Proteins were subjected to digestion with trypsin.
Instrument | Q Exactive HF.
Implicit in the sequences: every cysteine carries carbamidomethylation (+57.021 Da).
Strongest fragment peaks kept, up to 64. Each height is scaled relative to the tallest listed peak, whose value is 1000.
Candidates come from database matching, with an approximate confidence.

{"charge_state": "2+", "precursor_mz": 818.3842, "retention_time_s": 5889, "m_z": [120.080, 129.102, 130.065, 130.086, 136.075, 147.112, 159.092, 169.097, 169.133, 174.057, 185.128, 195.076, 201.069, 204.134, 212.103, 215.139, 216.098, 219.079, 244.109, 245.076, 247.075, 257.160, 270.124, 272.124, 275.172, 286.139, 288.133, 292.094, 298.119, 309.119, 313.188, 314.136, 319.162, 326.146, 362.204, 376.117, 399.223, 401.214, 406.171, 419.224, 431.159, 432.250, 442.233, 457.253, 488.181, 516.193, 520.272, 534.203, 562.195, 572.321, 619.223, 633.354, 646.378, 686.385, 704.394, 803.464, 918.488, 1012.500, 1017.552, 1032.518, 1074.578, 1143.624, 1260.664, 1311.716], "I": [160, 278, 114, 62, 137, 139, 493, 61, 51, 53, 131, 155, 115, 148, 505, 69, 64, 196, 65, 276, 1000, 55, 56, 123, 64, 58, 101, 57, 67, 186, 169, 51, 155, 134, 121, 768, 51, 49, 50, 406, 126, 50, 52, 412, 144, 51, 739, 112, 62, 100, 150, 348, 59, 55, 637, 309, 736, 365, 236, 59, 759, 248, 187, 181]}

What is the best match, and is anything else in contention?
  MDEWGVDVAITGSQK (confidence 0.99)

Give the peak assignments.
m/z 247.075: b2
m/z 376.117: b3
m/z 1074.578: y11
m/z 520.272: y5
m/z 918.488: y9
m/z 704.394: y7
m/z 159.092: immonium W
m/z 419.224: y4
m/z 633.354: y6
m/z 803.464: y8
m/z 129.102: y1-18
m/z 245.076: int. DE
m/z 1017.552: y10
m/z 219.079: a2
m/z 1260.664: y12
m/z 619.223: b5
m/z 488.181: int. DEWG
m/z 147.112: y1
m/z 185.128: int. AI
m/z 272.124: int. GVD
m/z 362.204: y3
m/z 534.203: a4
m/z 215.139: int. IT
m/z 244.109: int. WG
m/z 216.098: int. SQ
m/z 275.172: y2
m/z 130.086: y1-17
m/z 562.195: b4
m/z 286.139: int. DVA
m/z 257.160: y2-18
m/z 686.385: y7-18
m/z 399.223: int. DVAI
m/z 401.214: y4-18

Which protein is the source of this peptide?
alanine--glyoxylate transaminase (LOC732565, C6TK73), residues 187 to 201 (other genes whose proteins hold it: 5).

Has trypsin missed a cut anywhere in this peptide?
No site was missed.